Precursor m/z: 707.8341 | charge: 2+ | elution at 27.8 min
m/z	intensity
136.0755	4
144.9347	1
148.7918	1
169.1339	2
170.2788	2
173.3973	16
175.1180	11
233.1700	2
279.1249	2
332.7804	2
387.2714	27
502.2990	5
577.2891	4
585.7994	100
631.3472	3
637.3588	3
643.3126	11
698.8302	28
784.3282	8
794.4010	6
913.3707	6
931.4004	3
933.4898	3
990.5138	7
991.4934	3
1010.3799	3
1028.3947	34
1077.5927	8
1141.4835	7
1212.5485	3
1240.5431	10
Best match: EDYGRYEDIVR
Certainty: almost certain
Modifications: none | Chemical formula: C61H91N17O22 | Calculated mass: 1413.6525 Da | Intensity explained: 84% | Source protein: Trehalase (FEAC_05640, A0A0D8FX71) | Taxon: Ferrimicrobium acidiphilum | Precursor neutral mass: 1413.654 Da | Order taken from the database: Y3-R5
Interpreted peaks: y1 175.1180; y3 387.2714; y4 502.2990; y5 631.3472; y6 794.4010; y9++ 585.7994; y10++ 643.3126; b6 784.3282; b7 913.3707; b8 1028.3947; b9 1141.4835; b10 1240.5431; y7-NH3 933.4898; y9-NH3++ 577.2891; b8-H2O 1010.3799; a10 1212.5485; precursor-H2O++ 698.8302; imm Y 136.0755

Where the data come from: Material from Ferrimicrobium acidiphilum DSM 19497 was analysed. Recorded for this sample: run type: fraction series; strain: DSM 19497; material: cells; fraction: basic reverse phase fraction 04. The enzyme used for digestion was trypsin. Precursors were fragmented using HCD; instrument: Orbitrap Fusion.